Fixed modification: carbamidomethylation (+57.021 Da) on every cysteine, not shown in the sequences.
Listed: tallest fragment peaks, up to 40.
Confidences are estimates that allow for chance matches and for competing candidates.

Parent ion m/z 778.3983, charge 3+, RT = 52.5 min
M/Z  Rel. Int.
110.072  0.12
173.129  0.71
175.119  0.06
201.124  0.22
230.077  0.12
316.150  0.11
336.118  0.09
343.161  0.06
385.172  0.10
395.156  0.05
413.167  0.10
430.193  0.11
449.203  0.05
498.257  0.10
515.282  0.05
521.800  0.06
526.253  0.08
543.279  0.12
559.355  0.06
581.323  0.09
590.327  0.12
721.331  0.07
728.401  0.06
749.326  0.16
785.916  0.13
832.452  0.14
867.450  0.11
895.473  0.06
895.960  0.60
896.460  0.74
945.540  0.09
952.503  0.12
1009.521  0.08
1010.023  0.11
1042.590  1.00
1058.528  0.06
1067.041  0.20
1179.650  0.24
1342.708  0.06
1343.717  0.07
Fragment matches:
  175.119 y1+
  559.355 y5+
  832.452 y8+
  945.540 y9+
  1042.590 y10+
  521.800 y10++
  1179.650 y11+
  590.327 y11++
  1342.708 y12+
  728.401 y13++
  785.916 y14++
  867.450 y15++
  895.960 y16++
  952.503 y17++
  1009.521 y18++
  1067.041 y19++
  201.124 b2+
  316.150 b3+
  430.193 b4+
  543.279 b5+
  581.323 y11-H2O++
  1058.528 y19-NH3++
  413.167 b4-NH3+
  526.253 b5-NH3+
  173.129 a2+
  515.282 a5+
  230.077 int DN
  336.118 int GYN(deam)
  343.161 int LDN
  449.203 int LGYN(deam)
  110.072 imm(H)
  896.460 y16++ 13C
  1010.023 y18++ 13C
  1343.717 y12+ 13C
Putative peptide: SLDNLGYN(deam)LYHPLGSELASIR
Match confidence: very strong
Modifications: deamidation on N8; Elemental formula: C104H161N27O34; Mass error: +1.3 ppm; Share of listed intensity explained: 92%; Taxon: Homo sapiens; Observed mass: 2332.173 Da; Residues whose order the peaks leave open: S1-L2, G14-E16, L17-I20

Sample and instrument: The specimen is from Homo sapiens. Proteins were digested with trypsin. MS2 fragmentation method: HCD.